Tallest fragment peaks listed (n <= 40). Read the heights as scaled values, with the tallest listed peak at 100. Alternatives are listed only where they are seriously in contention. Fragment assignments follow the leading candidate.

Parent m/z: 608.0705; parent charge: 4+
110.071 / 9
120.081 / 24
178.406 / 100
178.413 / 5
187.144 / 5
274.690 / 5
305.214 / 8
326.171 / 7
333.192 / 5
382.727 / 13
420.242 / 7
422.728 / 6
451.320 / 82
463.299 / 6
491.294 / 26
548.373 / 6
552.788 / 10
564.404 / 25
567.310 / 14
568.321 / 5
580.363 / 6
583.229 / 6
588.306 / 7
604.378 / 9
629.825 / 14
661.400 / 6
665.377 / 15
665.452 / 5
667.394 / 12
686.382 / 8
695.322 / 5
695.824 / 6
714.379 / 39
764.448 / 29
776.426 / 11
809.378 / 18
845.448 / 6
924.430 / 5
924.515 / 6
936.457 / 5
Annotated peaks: 568.321 -> y4+; 665.377 -> y5+; 333.192 -> y5++; 420.242 -> b1+; 422.728 -> b5++; 552.788 -> b7++; 588.306 -> b8++; 936.457 -> y8-NH3+; 629.825 -> b9-H2O++; 110.071 -> imm H; 120.081 -> imm F; 305.214 -> whole tag
Peptide call: (+304.21)-DSLHSLM(+15.99)ATLSSSNPFFVR
ID confidence: 90%
Molecular formula: C101[13C]7H170N26[15N]2O33S
Calculated mass: 2428.2381 Da
Matched intensity: 20%
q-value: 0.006
Organism: Homo sapiens
Neutral mass: 2428.253 Da
Residues the ladder does not order: S2-S5, L6-M7, T9-N14, F16-R19

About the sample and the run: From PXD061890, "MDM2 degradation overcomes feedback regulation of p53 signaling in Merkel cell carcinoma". Organism(s): Homo sapiens. Proteins were subjected to digestion with trypsin. Fragmentation: HCD; instrument: Orbitrap Fusion Lumos.